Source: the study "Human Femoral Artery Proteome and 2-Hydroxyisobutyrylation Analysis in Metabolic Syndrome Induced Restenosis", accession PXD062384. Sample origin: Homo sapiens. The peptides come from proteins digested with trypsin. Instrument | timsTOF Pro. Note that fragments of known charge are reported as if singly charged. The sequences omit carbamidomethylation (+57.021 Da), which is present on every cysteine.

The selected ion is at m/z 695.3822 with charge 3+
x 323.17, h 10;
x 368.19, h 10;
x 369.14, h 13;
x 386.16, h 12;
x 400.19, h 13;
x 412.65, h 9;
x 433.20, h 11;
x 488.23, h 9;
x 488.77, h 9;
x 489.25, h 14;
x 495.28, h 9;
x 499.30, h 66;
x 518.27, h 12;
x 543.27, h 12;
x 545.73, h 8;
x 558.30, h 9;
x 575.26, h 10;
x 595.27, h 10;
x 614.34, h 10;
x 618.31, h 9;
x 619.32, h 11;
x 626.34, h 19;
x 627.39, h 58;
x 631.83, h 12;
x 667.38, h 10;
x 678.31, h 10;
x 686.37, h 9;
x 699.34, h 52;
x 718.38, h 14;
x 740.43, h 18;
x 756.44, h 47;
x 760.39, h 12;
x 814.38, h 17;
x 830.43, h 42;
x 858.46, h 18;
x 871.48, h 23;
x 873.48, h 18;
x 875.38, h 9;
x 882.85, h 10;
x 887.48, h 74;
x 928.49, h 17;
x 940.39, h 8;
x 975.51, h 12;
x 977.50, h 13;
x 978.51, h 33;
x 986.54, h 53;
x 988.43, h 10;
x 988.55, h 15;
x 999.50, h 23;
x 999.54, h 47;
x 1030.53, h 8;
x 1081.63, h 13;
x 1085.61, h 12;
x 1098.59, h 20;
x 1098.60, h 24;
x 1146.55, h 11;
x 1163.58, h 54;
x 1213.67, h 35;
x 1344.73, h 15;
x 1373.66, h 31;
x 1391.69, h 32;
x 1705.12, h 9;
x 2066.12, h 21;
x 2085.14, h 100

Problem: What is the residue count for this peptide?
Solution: A total of 18 residues.

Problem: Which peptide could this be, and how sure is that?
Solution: KLQEQLMGAVVMEKPNIR, 99%

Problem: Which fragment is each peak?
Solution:
887.48: y7
499.30: b4
627.39: y5
986.54: y8
756.44: y6
999.54: b9
1213.67: y11
978.51: y17++
1098.60: b10
871.48: b7
740.43: b6
928.49: b8
1344.73: y12
1085.61: y9

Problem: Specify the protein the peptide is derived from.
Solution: Vacuolar protein sorting-associated protein 4A (VPS4A, Q9UN37), residues 108 to 125.

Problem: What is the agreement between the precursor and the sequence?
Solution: -1.6 ppm, based on a calculated m/z of 695.3833.